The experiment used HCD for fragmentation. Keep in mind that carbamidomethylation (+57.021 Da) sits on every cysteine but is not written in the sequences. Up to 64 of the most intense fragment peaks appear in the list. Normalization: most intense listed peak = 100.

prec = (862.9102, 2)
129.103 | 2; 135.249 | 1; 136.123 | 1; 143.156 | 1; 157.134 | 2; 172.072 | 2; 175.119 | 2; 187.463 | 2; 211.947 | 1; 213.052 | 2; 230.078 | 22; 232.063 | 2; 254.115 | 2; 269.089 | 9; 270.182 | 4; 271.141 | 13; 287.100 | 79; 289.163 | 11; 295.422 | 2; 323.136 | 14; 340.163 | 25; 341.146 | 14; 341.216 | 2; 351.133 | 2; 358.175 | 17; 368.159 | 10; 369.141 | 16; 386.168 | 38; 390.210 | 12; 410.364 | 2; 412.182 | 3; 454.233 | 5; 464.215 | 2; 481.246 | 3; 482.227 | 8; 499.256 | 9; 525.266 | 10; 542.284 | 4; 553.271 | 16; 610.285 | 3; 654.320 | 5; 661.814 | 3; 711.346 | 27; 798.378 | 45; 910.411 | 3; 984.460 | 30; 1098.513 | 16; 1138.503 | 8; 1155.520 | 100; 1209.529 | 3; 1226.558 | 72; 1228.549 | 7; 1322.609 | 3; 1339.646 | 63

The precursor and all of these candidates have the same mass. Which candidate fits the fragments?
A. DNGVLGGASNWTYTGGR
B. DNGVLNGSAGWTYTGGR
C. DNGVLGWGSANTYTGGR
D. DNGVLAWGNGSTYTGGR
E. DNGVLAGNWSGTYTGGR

E, which is DNGVLAGNWSGTYTGGR. Series b and y, matched ions: 11 for A, 11 for B, 11 for C, 14 for D and 16 for E.

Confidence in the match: high
Annotated peaks:
172.072: internal NG
175.119: y1
213.052: b2-NH3
230.078: b2
269.089: b3-H2O
270.182: internal GVL
271.141: internal NGV
287.100: b3
289.163: y3
358.175: a4
368.159: b4-H2O
369.141: b4-NH3
386.168: b4
390.210: y4
481.246: b5-H2O
482.227: b5-NH3
499.256: b5
553.271: y5
610.285: b7-NH3
654.320: y6
661.814: y13-NH3 2+
711.346: y7
798.378: y8
910.411: b9-NH3
984.460: y9
1098.513: y10
1138.503: y11-NH3
1155.520: y11
1209.529: y12-NH3
1226.558: y12
1322.609: y13-NH3
1339.646: y13